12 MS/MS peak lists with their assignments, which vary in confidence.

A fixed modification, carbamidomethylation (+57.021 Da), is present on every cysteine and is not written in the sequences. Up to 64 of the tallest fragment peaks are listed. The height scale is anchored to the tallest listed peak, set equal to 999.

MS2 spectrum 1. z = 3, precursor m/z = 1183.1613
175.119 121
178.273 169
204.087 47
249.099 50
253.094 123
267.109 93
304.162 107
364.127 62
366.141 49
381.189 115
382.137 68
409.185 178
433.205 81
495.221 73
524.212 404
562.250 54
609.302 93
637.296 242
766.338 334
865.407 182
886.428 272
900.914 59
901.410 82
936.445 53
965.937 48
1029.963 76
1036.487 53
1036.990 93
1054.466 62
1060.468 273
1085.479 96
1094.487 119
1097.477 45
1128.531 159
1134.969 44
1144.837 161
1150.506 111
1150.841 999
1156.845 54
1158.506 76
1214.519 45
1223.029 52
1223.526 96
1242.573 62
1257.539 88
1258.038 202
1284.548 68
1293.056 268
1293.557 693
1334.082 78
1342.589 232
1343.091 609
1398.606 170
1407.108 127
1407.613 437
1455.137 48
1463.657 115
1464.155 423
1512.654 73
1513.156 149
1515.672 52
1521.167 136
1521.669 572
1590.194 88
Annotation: 175.12 (y1), 304.16 (y2), 433.21 (y3), 562.25 (y4), 886.43 (y7), 1128.53 (y9), 1242.57 (y10), 1515.67 (y13), 900.91 (y15^2+), 1158.51 (y19^2+), 1223.03 (y20^2+), 1512.65 (y25^2+), 409.19 (b4), 524.21 (b5), 637.30 (b6), 766.34 (b7), 865.41 (b8), 936.45 (b9), 1085.48 (y18-17^2+), 1257.54 (y21-98^2+), 1293.06 (y22-98^2+), 1342.59 (y23-98^2+), 1407.11 (y24-98^2+), 1463.66 (y25-98^2+), 1521.17 (y26-98^2+), 381.19 (a4), 609.30 (a6), 1150.51 (p-98^3+), 364.13 (internal EHD-18), 382.14 (internal EHD), 495.22 (internal EHDL), 901.41 (y15^2+ iso1), 1223.53 (y20^2+ iso1), 1258.04 (y21-98^2+ iso1), 1293.56 (y22-98^2+ iso1), 1343.09 (y23-98^2+ iso1), 1513.16 (y25^2+ iso1)
Suggested sequence: AAEHDLEVAS(ph)EEEQEREGSENNQPQVEEER
Reliability: 99%
Order taken from the database: A1-H4, E12-E15, R16-E17, G18-E20, N22-Q23, P24-V26

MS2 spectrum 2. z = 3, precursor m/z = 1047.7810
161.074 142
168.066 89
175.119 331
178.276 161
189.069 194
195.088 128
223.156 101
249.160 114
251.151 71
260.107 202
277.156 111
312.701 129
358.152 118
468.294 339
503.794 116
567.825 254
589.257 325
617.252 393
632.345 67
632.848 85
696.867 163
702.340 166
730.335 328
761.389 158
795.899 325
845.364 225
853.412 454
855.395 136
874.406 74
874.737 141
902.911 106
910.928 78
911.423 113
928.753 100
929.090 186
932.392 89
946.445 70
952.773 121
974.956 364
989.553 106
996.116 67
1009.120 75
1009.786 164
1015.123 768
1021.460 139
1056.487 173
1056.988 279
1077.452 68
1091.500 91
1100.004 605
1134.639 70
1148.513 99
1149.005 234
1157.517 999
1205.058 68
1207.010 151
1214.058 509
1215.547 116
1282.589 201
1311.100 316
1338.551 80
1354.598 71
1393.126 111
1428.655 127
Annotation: 175.12 (y1), 468.29 (y4), 312.70 (y5^2+), 503.79 (y9^2+), 1134.64 (y11), 567.83 (y11^2+), 632.35 (y12^2+), 696.87 (y13^2+), 761.39 (y14^2+), 189.07 (b2), 260.11 (b3), 617.25 (b6), 730.34 (b7), 845.36 (b8), 932.39 (b9), 1338.55 (b13), 989.55 (y9-17), 795.90 (y15-98^2+), 853.41 (y16-98^2+), 910.93 (y17-98^2+), 946.45 (y18-98^2+), 974.96 (y19-98^2+), 1056.49 (y20-98^2+), 1100.00 (y21-98^2+), 1157.52 (y22-98^2+), 1214.06 (y23-98^2+), 1282.59 (y24-98^2+), 1311.10 (y25-98^2+), 1077.45 (b10-18), 161.07 (a2), 589.26 (a6), 702.34 (a7), 1015.12 (p-98^3+), 195.09 (internal GH), 223.16 (internal HI-28), 251.15 (internal HI), 358.15 (internal YGH), 632.85 (y12^2+ iso1), 911.42 (y17-98^2+ iso1), 1056.99 (y20-98^2+ iso1)
Suggested sequence: GMAYGHIDSYGADDS(ph)EEEGAGPVERPPVR
Reliability: 99%
Order taken from the database: G1-M2, Y4-H6, Y10-D13, D14-S15, G19-A20, G21-E24, P26-V28

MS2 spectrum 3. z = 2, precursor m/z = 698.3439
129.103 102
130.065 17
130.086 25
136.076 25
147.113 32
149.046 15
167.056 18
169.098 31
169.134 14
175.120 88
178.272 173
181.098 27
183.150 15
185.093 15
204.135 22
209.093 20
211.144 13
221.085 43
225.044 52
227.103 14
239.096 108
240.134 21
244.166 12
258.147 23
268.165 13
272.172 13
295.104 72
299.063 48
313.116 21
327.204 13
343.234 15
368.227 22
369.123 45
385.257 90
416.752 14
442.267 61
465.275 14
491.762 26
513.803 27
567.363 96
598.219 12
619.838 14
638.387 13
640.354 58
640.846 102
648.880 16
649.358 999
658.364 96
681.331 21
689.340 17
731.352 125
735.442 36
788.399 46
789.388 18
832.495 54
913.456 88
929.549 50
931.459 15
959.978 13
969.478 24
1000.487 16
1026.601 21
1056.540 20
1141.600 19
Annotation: none
Suggested sequence: no reliable match

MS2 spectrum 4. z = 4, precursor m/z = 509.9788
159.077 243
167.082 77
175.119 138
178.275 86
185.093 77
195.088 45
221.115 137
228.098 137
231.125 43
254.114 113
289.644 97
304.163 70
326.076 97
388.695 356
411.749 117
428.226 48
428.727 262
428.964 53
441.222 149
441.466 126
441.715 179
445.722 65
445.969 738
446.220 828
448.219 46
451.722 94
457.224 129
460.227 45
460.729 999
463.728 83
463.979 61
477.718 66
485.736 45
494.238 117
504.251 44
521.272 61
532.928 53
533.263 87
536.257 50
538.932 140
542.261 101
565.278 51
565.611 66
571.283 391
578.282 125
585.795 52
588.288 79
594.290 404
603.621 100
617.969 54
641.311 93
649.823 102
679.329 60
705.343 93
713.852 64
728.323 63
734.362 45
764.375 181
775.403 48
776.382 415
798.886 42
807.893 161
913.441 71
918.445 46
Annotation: 175.12 (y1), 304.16 (y2), 441.22 (y3), 221.12 (y3^2+), 578.28 (y4), 289.64 (y4^2+), 679.33 (y5), 776.38 (y6), 388.70 (y6^2+), 913.44 (y7), 457.22 (y7^2+), 521.27 (y8^2+), 585.80 (y9^2+), 649.82 (y10^2+), 713.85 (y11^2+), 764.38 (y12^2+), 807.89 (y13^2+), 538.93 (y13^3+), 571.28 (y14^3+), 159.08 (b2), 326.08 (b3), 448.22 (y7-18^2+), 705.34 (y11-17^2+), 798.89 (y13-18^2+), 228.10 (b3-98), 542.26 (internal PSTQQ)
Suggested sequence: SAS(ph)PSTQQEKHPTHHER
Reliability: 90%
Order taken from the database: S1-A2

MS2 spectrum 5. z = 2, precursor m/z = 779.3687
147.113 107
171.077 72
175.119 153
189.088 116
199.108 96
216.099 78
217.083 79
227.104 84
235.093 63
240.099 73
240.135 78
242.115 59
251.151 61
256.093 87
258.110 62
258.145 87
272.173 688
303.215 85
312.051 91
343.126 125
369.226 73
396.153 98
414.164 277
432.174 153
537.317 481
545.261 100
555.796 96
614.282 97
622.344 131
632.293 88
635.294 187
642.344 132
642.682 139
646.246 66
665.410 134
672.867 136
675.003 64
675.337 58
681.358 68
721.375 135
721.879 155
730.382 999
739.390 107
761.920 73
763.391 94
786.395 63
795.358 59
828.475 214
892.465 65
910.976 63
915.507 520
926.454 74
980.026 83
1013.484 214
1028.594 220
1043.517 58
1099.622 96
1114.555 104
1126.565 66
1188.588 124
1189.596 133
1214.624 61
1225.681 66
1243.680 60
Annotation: 175.12 (y1), 272.17 (y2), 635.29 (y5), 763.39 (y6), 926.45 (y7), 1013.48 (y8), 1126.57 (y9), 217.08 (b2), 432.17 (b5), 545.26 (b6), 632.29 (b7), 795.36 (b8), 537.32 (y5-98), 665.41 (y6-98), 828.48 (y7-98), 915.51 (y8-98), 1028.59 (y9-98), 1099.62 (y10-98), 1243.68 (y12-98), 622.34 (y12-98^2+), 672.87 (y13-98^2+), 256.09 (b3-18), 343.13 (b4-18), 414.16 (b5-18), 614.28 (b7-18), 1188.59 (b12-98), 189.09 (a2), 730.38 (p-98^2+), 216.10 (internal GSA), 1189.60 (b12-98 iso1)
Suggested sequence: DTGSALSYKPVS(ph)PR
Reliability: 99%
Order taken from the database: D1-T2, G3-A5, P10-S12

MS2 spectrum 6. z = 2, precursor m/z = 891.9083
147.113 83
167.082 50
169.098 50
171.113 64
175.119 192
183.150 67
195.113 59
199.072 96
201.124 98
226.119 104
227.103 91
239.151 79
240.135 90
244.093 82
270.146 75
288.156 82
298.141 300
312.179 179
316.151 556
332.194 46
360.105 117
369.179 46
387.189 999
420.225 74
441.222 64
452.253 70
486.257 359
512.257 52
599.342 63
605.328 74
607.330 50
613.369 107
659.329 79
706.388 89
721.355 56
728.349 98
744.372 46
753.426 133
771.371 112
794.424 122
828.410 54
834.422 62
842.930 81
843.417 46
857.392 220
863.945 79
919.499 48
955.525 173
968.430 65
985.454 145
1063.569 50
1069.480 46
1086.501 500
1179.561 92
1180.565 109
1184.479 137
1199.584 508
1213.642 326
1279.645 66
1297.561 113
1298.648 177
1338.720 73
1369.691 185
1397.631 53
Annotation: 175.12 (y1), 312.18 (y2), 441.22 (y3), 512.26 (y4), 659.33 (y5), 1184.48 (y9), 1297.56 (y10), 316.15 (b3), 387.19 (b4), 486.26 (b5), 599.34 (b6), 728.35 (y6-98), 857.39 (y7-98), 985.45 (y8-98), 1086.50 (y9-98), 1199.58 (y10-98), 1298.65 (y11-98), 1369.69 (y12-98), 199.07 (b2-18), 298.14 (b3-18), 369.18 (b4-18), 288.16 (a3), 171.11 (internal VA)
Suggested sequence: (ac)-SSVAVLTQES(ph)FAEHR
Reliability: 99%
Order taken from the database: S1-V3, T7-S10

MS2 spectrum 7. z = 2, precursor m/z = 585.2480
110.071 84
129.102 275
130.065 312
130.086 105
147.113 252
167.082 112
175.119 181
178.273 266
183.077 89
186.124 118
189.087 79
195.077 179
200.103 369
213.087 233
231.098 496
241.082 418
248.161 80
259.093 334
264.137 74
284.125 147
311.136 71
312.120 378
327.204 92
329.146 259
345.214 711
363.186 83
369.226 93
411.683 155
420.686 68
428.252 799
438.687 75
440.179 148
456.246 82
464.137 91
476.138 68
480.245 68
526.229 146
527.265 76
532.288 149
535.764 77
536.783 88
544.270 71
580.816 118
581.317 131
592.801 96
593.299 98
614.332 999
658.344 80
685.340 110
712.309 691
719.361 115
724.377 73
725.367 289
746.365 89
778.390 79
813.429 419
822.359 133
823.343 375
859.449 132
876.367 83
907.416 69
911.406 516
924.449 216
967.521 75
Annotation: 147.11 (y1), 248.16 (y2), 345.21 (y3), 526.23 (y4), 712.31 (y5), 420.69 (y6^2+), 911.41 (y7), 259.09 (b2), 129.10 (y1-18), 130.09 (y1-17), 327.20 (y3-18), 428.25 (y4-98), 614.33 (y5-98), 822.36 (y6-18), 823.34 (y6-17), 411.68 (y6-18^2+), 813.43 (y7-98), 241.08 (b2-18), 312.12 (b3-18), 440.18 (b4-18), 231.10 (a2), 200.10 (internal AQ), 311.14 (internal EAQ-18), 329.15 (internal EAQ)
Suggested sequence: EEAQWT(ph)PTK
Reliability: 99%
Order taken from the database: none

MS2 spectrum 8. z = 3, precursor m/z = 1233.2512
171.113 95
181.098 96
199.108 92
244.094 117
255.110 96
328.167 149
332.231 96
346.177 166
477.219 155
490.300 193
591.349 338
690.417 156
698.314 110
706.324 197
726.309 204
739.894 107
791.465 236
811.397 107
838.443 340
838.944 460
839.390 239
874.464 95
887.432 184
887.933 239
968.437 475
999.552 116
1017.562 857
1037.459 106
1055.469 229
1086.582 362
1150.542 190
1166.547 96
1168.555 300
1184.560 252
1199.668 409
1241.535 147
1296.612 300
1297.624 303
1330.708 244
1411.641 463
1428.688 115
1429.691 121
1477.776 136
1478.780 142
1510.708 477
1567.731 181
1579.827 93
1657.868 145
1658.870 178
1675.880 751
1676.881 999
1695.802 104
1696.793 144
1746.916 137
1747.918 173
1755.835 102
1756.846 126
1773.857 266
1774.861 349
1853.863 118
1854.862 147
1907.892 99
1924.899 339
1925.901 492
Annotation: 332.23 (y3), 490.30 (y5), 591.35 (y6), 690.42 (y7), 791.47 (y8), 1017.56 (y10), 1184.56 (y11), 1428.69 (y13), 1773.86 (y16), 887.43 (y16^2+), 171.11 (b2), 726.31 (b7), 839.39 (b8), 968.44 (b9), 1055.47 (b10), 1168.56 (b11), 1296.61 (b12), 1411.64 (b13), 706.32 (b13^2+), 1510.71 (b14), 1567.73 (b15), 1695.80 (b16), 1853.86 (b18), 1924.90 (b19), 999.55 (y10-18), 1086.58 (y11-98), 1166.55 (y11-18), 1199.67 (y12-98), 1330.71 (y13-98), 1477.78 (y14-98), 1675.88 (y16-98), 1755.84 (y16-18), 1756.85 (y16-17), 838.44 (y16-98^2+), 1746.92 (y17-98), 1037.46 (b10-18), 1150.54 (b11-18), 698.31 (a7), 811.40 (a8), 181.10 (internal PT-18), 199.11 (internal PT), 244.09 (internal QD), 328.17 (internal PTF-18), 346.18 (internal PTF), 477.22 (internal PTFM), 838.94 (y16-98^2+ iso1), 887.93 (y16^2+ iso1), 1297.62 (b12 iso1), 1429.69 (y13 iso1), 1478.78 (y14-98 iso1), 1676.88 (y16-98 iso1), 1696.79 (b16 iso1), 1747.92 (y17-98 iso1), 1774.86 (y16 iso1), 1854.86 (b18 iso1), 1925.90 (b19 iso1)
Suggested sequence: GISEDSHLESLQDVGQSAAPTFMIS(ph)PETVTGTGKK
Reliability: 99%
Order taken from the database: G1-I2, S3-H7, S17-A18, P20-F22, M23-I24, P26-E27, G31-T32, G33-K35

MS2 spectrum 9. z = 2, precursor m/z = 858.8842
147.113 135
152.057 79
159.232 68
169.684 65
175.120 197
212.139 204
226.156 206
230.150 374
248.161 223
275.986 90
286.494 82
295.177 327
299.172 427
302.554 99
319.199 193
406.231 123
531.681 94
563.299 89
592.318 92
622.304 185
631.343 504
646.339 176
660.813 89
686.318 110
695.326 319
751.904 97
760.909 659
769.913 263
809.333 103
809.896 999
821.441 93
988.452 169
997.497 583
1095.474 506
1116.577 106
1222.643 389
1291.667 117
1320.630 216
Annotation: 147.11 (y1), 248.16 (y2), 319.20 (y3), 406.23 (y4), 631.34 (y6), 1095.47 (y10), 1320.63 (y12), 660.81 (y12^2+), 230.15 (b2), 622.30 (b5), 997.50 (y10-98), 563.30 (y11-98^2+), 1222.64 (y12-98), 695.33 (y13-98^2+), 212.14 (b2-18), 299.17 (b3-98), 988.45 (b9-98), 686.32 (b13-98^2+), 809.90 (p-98^2+), 226.16 (internal PK)
Suggested sequence: TKS(ph)PKPAES(ph)PQSATK
Reliability: 98%
Order taken from the database: T1-K2, P4-K5, P6-S9, P10-Q11

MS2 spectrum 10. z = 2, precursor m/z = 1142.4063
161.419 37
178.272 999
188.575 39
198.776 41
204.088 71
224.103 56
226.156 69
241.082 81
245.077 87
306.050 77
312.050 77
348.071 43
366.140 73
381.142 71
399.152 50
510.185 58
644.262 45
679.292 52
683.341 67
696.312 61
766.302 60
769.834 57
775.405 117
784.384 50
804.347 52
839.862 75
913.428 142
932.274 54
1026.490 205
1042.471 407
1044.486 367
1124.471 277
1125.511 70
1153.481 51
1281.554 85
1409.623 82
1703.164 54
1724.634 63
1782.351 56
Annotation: none
Suggested sequence: unknown

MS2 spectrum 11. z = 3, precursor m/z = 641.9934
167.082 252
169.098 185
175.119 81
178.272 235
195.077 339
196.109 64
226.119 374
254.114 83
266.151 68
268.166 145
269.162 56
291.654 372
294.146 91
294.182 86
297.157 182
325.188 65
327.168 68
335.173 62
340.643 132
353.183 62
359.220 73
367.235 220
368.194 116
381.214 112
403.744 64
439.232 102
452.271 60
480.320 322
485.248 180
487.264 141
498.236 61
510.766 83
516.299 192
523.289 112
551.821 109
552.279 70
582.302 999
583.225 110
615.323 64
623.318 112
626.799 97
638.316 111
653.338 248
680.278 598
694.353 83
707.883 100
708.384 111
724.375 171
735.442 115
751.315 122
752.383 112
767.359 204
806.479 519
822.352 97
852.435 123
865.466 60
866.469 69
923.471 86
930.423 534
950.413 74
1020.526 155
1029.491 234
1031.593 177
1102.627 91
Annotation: 175.12 (y1), 583.23 (y5), 680.28 (y6), 340.64 (y6^2+), 751.32 (y7), 822.35 (y8), 950.41 (y10), 169.10 (b2), 268.17 (b3), 367.24 (b4), 480.32 (b5), 735.44 (b8), 806.48 (b9), 1031.59 (b12), 1102.63 (b13), 485.25 (y5-98), 582.30 (y6-98), 291.65 (y6-98^2+), 653.34 (y7-98), 724.38 (y8-98), 852.44 (y10-98), 923.47 (y11-98), 1020.53 (y12-98), 510.77 (y12-98^2+), 226.12 (internal PAG), 266.15 (internal APP), 297.16 (internal APAG), 327.17 (internal PSAA), 353.18 (internal APPS), 368.19 (internal PAGAA), 439.23 (internal PAGAAA)
Suggested sequence: PAVVLPSAAPAGAAAPPSGS(ph)R
Reliability: 55%
Other candidates: PAVVLPSAAPAGAAAPPS(ph)GSR (45%)

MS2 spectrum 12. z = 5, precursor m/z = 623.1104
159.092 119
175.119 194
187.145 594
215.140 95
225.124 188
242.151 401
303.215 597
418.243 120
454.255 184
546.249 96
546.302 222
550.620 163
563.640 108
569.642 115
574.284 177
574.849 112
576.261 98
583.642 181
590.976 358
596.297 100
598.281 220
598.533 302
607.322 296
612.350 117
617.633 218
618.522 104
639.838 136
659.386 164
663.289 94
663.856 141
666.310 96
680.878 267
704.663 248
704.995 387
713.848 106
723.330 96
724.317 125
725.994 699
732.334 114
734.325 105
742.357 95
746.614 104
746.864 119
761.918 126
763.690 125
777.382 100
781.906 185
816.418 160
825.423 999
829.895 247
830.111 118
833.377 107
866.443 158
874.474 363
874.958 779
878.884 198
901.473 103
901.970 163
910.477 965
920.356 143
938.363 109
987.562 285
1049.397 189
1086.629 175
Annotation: 175.12 (y1), 303.22 (y2), 418.24 (y3), 546.30 (y4), 659.39 (y5), 874.47 (y7), 987.56 (y8), 1086.63 (y9), 612.35 (y10^2+), 680.88 (y11^2+), 454.26 (y11^3+), 781.91 (y13^2+), 825.42 (y14^2+), 550.62 (y14^3+), 874.96 (y15^2+), 583.64 (y15^3+), 910.48 (y16^2+), 607.32 (y16^3+), 242.15 (b2), 816.42 (y14-18^2+), 866.44 (y15-17^2+), 901.47 (y16-18^2+), 901.97 (y16-17^2+), 225.12 (b2-17)
Suggested sequence: IQESS(ph)PTKNNIAVSSDHHVISQLQDKR
Reliability: 70%
Other candidates: IQES(ph)SPTKNNIAVSSDHHVISQLQDKR (20%); IQESSPT(ph)KNNIAVSSDHHVISQLQDKR (5%)

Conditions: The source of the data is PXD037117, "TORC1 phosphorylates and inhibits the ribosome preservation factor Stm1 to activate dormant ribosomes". Species in the dataset: Saccharomyces cerevisiae and Homo sapiens. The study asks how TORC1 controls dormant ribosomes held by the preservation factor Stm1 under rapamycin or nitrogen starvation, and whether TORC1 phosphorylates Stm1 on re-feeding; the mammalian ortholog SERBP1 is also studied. Data acquired on Orbitrap Fusion Lumos.